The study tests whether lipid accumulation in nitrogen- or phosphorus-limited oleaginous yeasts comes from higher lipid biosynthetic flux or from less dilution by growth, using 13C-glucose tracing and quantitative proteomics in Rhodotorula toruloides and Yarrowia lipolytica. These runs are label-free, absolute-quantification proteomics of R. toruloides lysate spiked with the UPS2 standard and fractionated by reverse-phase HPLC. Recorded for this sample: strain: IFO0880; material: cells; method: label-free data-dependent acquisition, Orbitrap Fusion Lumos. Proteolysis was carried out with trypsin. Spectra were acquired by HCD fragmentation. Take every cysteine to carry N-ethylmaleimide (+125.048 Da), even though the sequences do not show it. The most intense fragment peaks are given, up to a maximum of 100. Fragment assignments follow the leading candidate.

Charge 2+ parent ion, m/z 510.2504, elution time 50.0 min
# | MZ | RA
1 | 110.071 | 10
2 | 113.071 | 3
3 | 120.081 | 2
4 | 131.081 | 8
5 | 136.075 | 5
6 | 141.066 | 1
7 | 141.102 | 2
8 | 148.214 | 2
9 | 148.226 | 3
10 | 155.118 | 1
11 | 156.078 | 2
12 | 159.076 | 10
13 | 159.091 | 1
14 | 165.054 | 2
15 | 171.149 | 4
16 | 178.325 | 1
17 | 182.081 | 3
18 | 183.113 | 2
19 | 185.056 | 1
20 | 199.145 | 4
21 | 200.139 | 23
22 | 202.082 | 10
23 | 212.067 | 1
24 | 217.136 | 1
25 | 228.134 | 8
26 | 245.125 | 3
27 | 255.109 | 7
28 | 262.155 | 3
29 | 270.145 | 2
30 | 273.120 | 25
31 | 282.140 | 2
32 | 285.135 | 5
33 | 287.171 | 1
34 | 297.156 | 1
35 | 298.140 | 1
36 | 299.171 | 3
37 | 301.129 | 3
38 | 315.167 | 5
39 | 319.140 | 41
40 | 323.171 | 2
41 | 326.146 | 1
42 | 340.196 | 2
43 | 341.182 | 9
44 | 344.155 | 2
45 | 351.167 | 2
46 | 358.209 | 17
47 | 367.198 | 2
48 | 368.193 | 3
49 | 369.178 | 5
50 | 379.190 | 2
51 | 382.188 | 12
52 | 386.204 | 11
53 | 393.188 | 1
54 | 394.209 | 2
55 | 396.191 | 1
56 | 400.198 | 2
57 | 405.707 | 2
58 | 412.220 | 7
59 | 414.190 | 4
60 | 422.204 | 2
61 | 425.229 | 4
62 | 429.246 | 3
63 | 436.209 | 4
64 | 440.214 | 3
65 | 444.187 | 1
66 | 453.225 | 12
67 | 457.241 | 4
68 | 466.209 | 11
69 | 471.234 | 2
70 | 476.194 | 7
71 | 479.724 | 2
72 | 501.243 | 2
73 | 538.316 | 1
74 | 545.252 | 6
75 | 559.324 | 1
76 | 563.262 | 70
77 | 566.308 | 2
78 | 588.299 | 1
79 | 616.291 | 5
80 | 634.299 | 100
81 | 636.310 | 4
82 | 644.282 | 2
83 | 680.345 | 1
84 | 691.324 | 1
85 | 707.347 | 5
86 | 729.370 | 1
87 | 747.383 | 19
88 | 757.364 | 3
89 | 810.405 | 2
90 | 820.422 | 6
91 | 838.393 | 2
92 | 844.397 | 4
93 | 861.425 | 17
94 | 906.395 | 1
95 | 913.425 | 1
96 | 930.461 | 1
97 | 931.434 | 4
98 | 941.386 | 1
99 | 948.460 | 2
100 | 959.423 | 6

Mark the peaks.
y1 +Y = 182.081, y2 +H = 319.140, y3 +F = 466.209, y4 +P = 563.262, y5 +A = 634.299, y6 +I = 747.383, y7 +N = 861.425, y8 +S = 948.460, b2 +AS = 159.076, b3 +N = 273.120, b4 +I = 386.204, b5 +A = 457.241, y2-H2O = 301.129, y4-H2O = 545.252, y7-NH3 = 844.397, y8-NH3 = 931.434, b2-H2O = 141.066, b3-H2O = 255.109, b4-H2O = 368.193, b4-NH3 = 369.178, b5-NH3 = 440.214, a2 = 131.081, a3 = 245.125, a4 = 358.209, a5 = 429.246, prec-H2O++ = 501.243, int NI-CO = 200.139, int SN = 202.082, int NI = 228.134, int FH = 285.135, int SNI-H2O = 297.156, int NIA = 299.171, int SNI = 315.167, int PFH = 382.188, int APFH = 453.225, H immonium = 110.071, F immonium = 120.081, Y immonium = 136.075

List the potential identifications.
#1 ASNIAPFHY: 99%

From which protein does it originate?
NADH:ubiquinone reductase (non-electrogenic) (RHTO0S_03e08020g, A0A061AL67, Rhodotorula toruloides), residues 519 to 527 (shared; other genes: 2).

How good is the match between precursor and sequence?
The error is -1.0 ppm relative to the theoretical m/z of 510.2509.